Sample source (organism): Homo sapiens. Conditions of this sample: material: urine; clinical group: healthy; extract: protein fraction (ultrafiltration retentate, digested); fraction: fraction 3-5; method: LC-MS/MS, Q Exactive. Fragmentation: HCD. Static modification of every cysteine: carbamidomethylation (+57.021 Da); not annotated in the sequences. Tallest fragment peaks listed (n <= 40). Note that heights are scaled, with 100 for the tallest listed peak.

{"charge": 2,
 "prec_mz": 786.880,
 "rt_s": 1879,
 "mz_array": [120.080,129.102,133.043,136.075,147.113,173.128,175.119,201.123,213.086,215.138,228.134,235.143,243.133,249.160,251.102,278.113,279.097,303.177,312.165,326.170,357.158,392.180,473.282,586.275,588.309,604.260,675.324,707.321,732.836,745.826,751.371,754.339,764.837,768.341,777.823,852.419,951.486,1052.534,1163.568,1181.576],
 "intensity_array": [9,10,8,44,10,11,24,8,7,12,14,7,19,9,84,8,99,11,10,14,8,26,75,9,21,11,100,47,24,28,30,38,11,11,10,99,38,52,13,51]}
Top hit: DYIETVTYDGIQR
Match confidence: 99%
Mods: none; Molecular formula: C69H105N17O25; Monoisotopic mass: 1571.7468 Da; Backbone bonds with an ion: 10 of 12; Measured neutral mass: 1571.745 Da; Order not shown by the fragments: D1-Y2, G10-I11
Ions assigned:
- Imm-Y, 136.075
- int(TV-CO), 173.128
- y1, 175.119
- int(TV), 201.123
- int(IE-CO), 215.138
- int(IE), 243.133
- a2, 251.102
- b2, 279.097
- y2, 303.177
- b3, 392.180
- y4, 473.282
- y5, 588.309
- b5-H2O, 604.260
- y6, 751.371
- y7, 852.419
- y8, 951.486
- y9, 1052.534
- y10-H2O, 1163.568
- y10, 1181.576